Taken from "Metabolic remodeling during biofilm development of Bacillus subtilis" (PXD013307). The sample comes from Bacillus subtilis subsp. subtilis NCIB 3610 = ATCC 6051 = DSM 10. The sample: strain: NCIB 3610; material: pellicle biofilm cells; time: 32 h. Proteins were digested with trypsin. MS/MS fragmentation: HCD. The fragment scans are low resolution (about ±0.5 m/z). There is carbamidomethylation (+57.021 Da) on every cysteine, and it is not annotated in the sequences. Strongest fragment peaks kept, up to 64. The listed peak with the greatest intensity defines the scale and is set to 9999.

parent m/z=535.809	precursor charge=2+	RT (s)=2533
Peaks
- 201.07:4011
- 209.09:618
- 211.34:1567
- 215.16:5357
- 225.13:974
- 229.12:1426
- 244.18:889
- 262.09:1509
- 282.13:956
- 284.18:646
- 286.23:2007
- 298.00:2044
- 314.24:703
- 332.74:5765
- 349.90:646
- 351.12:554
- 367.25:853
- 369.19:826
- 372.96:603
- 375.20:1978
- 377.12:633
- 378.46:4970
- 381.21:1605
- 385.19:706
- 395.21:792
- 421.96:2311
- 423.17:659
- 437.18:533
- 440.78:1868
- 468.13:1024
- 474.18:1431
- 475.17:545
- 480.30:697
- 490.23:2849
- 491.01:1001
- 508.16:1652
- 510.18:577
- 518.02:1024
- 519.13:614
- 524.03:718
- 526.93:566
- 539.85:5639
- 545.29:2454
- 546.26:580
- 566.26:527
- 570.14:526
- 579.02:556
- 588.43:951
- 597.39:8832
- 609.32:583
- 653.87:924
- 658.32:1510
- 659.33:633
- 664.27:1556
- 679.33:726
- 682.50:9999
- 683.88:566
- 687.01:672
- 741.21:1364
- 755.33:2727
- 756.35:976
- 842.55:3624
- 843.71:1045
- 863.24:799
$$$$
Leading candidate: EVSPLAVIDK - 0.99
PTMs: none; Formula: C48H83N11O16; Theoretical neutral mass: 1069.6019 Da; Share of listed intensity explained: 44%; Cleavages seen: 7 of 9; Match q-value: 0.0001; Organism: Bacillus subtilis; Precursor neutral mass: 1069.603 Da; Order not fixed by the main ion series: E1-V2, D9-K10
Ion assignments:
mz,ion
201.07,a(2)
229.12,b(2)
244.18,y(2)-H2O
262.09,y(2)
298.00,b(3)-H2O
375.20,y(3)
378.46,y(7)++
385.19,a(4)
395.21,b(4)-H2O
421.96,y(8)++
474.18,y(4)
475.17,y(4) 13C
508.16,b(5)-H2O
526.93,parent-H2O++
545.29,y(5)
546.26,y(5) 13C
597.39,b(6)
658.32,y(6)
659.33,y(6) 13C
755.33,y(7)
756.35,y(7) 13C
842.55,y(8)
843.71,y(8) 13C